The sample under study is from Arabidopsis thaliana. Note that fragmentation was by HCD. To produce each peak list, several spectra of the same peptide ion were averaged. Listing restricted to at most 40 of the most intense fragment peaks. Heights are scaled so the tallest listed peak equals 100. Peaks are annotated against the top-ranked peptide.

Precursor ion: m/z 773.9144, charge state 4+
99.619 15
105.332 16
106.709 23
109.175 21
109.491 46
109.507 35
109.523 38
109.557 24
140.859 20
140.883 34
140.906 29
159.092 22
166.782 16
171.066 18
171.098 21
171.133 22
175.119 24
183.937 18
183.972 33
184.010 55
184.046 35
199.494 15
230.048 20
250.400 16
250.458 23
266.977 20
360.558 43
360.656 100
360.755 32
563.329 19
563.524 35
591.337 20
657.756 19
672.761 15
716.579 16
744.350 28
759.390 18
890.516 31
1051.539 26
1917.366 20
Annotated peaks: 175.119 -> y1 | 744.350 -> y6 | 1051.539 -> y9 | 591.337 -> b3 | 159.092 -> imm W
Putative peptide: (itraq8)-ANTWLIPPTAAQSPAAFPPLPVEDER [60%]; else none of these [40%]